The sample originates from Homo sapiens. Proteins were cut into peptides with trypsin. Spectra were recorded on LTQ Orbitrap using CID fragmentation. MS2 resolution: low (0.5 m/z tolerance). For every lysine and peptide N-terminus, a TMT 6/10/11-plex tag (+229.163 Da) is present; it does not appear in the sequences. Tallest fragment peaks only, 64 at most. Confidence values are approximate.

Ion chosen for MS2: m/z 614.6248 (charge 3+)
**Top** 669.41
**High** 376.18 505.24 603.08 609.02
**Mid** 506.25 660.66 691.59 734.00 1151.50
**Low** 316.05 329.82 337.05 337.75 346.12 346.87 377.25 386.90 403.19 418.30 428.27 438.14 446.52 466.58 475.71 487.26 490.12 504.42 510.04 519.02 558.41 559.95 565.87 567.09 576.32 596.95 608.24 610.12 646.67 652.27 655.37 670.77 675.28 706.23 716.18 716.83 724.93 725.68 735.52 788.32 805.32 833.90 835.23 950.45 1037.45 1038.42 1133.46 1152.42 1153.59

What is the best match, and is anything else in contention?
MESEEDSNWEK
Confidence: confident

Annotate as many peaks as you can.
y1 (376.18), y2 (505.24), y3 (691.59), y3++ (346.12), y4++ (403.19), y6++ (504.42), b4 (706.23), b5 (835.23), b6 (950.45), b6++ (475.71), b7 (1037.45), b8 (1151.50), b8++ (576.32), b9++ (669.41), b10++ (734.00), b10-H2O++ (724.93), b9-H2O++ or b9-NH3++ (660.66), y1 13C (377.25), y2 13C (506.25), b7 13C (1038.42), b8 13C (1152.42)

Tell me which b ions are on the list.
b4, b5, b6, b7, b8, b9 and b10.

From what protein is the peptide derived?
Golgi phosphoprotein 3-like (GOLPH3L, Q9H4A5), residues 21 to 31.

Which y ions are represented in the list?
y1, y2, y3, y4 and y6.

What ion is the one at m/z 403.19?
m/z 403.19 is y4++: the last 4 residues (NWEK), charge 2+.